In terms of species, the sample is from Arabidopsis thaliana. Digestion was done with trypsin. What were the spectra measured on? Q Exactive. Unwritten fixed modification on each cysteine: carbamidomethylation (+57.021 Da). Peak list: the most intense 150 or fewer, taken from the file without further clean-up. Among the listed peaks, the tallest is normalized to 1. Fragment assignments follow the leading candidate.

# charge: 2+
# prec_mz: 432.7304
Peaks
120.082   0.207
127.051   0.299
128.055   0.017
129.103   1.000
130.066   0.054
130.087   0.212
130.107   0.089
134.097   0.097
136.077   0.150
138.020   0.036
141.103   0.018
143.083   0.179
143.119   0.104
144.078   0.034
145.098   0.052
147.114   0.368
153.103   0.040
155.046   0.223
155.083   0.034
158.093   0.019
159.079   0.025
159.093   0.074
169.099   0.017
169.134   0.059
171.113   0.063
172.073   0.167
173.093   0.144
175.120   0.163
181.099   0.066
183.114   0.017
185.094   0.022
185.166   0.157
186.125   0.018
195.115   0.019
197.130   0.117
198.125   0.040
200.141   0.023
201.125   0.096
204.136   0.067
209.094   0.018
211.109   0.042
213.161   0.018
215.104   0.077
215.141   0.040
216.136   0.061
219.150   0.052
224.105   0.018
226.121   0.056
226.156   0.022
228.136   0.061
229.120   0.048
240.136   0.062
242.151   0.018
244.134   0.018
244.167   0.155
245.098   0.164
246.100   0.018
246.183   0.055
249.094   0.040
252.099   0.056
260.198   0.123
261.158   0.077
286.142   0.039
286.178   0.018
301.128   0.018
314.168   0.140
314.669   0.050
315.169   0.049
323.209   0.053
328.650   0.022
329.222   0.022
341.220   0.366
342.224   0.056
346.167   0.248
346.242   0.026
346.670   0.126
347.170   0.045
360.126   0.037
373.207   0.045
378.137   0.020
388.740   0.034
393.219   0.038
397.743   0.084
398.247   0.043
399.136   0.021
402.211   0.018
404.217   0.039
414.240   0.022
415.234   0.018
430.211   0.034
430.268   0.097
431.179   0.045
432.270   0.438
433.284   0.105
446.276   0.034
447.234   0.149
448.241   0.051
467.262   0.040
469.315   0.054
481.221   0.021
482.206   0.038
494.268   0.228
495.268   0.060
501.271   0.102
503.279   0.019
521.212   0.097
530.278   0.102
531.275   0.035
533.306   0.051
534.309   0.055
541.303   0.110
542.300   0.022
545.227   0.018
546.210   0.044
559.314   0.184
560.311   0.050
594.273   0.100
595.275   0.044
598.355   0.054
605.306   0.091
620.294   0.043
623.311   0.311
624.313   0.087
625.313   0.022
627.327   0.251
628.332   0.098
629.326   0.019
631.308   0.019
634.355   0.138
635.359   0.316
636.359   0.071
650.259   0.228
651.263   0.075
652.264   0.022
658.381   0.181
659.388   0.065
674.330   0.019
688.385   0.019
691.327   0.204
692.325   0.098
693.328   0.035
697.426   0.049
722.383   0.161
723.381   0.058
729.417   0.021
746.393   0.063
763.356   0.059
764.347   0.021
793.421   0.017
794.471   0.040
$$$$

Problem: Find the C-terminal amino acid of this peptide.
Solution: Lysine [K].

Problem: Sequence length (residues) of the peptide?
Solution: It has 8 residues.

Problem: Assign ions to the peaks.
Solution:
147.114: y1
246.183: y2
393.219: y3
494.268: y4
623.311: y5
722.383: y6
793.421: y7
143.083: b2
242.151: b3
129.103: y1-18
130.087: y1-17
329.222: y3-64
430.268: y4-64
559.314: y5-64
605.306: y5-18
658.381: y6-64
729.417: y7-64
130.107: y1-18+i
495.268: y4+i
624.313: y5+i
625.313: y5+2i
659.388: y6-64+i
723.381: y6+i

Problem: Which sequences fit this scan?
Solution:
- AAVETM[+15.9949]VK - 99%

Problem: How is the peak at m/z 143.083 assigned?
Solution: m/z 143.083 represents b2, namely the first 2 residues (AA), charge 1+.